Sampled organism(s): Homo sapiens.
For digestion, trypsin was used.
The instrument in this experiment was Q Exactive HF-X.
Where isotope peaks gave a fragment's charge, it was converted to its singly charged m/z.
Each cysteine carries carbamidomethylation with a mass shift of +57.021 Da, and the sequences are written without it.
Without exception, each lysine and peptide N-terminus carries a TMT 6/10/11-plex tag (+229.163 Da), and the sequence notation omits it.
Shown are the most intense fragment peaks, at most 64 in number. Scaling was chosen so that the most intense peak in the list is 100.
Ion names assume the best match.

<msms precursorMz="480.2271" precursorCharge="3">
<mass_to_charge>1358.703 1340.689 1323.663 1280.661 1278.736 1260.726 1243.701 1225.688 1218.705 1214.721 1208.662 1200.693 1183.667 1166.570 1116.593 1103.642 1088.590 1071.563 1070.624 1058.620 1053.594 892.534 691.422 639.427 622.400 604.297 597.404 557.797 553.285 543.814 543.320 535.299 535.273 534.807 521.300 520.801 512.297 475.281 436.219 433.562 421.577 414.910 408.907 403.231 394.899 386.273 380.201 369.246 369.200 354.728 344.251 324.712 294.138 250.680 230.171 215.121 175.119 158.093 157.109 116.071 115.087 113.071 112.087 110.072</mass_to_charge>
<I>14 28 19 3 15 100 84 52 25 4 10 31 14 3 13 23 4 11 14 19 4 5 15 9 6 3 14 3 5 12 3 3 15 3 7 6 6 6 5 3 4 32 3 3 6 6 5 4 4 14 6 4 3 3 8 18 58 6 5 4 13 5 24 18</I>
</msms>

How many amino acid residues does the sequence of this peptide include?
9 amino acid residues.

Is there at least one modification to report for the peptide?
Yes, list phosphorylation on S4 and phosphorylation on S6.

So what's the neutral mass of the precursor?
First m/z − 1.00728, then × 3: 1437.659 Da.

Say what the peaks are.
175.119 = y1 +R, 369.200 = y3 +GH, 386.273 = b1 +R, 639.427 = b3 +PR, 157.109 = y1-18, 158.093 = y1-17, 535.273 = y5-98, 622.400 = b3-17, 354.728 = b4-98(2+), 1166.570 = b8-98, 110.072 = imm. H, 112.087 = imm. R-17, 230.171 = tag ion

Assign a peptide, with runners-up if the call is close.
RPRS[Phospho]PS[Phospho]GHR - very strong, 99%

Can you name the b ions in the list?
b1 and b3.

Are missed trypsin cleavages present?
Yes; the enzyme missed 1, after R3.

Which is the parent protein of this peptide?
Zinc finger protein 318 (ZNF318, Q5VUA4), residues 56 to 64.

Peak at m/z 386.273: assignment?
What appears at m/z 386.273 is b1, namely the first residue (R), charge 1+.